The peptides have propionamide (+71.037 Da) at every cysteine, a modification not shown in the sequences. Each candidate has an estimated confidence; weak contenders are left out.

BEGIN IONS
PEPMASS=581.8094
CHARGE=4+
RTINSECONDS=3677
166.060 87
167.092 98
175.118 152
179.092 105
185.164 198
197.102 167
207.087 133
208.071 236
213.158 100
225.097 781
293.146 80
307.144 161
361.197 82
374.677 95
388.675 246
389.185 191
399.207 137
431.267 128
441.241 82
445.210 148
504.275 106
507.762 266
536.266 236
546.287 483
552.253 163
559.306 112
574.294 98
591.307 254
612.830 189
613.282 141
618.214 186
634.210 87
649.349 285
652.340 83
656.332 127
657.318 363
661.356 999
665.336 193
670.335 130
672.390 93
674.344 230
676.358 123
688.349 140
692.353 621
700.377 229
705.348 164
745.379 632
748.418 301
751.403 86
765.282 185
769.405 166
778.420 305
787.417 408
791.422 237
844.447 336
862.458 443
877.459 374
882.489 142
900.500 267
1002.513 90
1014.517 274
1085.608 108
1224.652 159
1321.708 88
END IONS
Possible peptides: no confident match

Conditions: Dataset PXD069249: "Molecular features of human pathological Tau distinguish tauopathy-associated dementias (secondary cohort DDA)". The sample derives from Homo sapiens. Sample conditions: material: brain tissue, Brodmann area 39; extract: sarkosyl-insoluble fraction; clinical group: corticobasal degeneration. Digestion: trypsin. The instrument in this experiment was Q Exactive HF; ions were fragmented by HCD.